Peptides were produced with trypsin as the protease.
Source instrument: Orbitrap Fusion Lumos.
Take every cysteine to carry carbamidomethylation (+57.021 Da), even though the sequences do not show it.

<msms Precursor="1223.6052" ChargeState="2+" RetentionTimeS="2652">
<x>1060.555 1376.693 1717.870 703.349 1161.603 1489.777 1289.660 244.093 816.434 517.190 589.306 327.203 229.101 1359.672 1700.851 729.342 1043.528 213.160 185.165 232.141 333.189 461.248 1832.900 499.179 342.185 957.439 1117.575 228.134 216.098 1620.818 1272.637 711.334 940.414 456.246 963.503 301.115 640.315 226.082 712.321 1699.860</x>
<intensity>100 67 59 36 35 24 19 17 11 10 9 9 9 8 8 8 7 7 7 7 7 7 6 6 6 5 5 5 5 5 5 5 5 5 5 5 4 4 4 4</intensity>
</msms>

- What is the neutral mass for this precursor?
  Result 2445.196 Da; calc: (m/z − 1.00728) × 2.

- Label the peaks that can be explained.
  232.141 -> y2 +GR, 333.189 -> y3 +T, 461.248 -> y4 +Q, 589.306 -> y5 +Q, 703.349 -> y6 +N, 816.434 -> y7 +I, 963.503 -> y8 +F, 1060.555 -> y9 +P, 1161.603 -> y10 +T, 1289.660 -> y11 +Q, 1376.693 -> y12 +S, 1489.777 -> y13 +L, 1620.818 -> y14 +M, 1717.870 -> y15 +P, 1832.900 -> y16 +D, 213.160 -> b2 +VL, 327.203 -> b3 +N, 456.246 -> b4 +E, 729.342 -> b7 +GTD, 957.439 -> b9 +PM, 1043.528 -> y9-NH3, 1272.637 -> y11-NH3, 1359.672 -> y12-NH3, 1699.860 -> y15-H2O, 1700.851 -> y15-NH3, 711.334 -> b7-H2O, 712.321 -> b7-NH3, 940.414 -> b9-NH3, 185.165 -> a2, 216.098 -> internal SQ, 226.082 -> internal NE-H2O, 228.134 -> internal LN, 229.101 -> internal PM, 244.093 -> internal NE, 301.115 -> internal NEG, 342.185 -> internal PML

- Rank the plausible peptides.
  - VLNEGTDPMLSQTPFINQQTGR 0.99

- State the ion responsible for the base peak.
  Peak at m/z 1060.555, assigned y9: the last 9 residues (PFINQQTGR), charge 1+.

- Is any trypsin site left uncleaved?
  No site was missed.

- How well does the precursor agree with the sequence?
  The calculated m/z is 1223.6052, so the error is 0.0 ppm.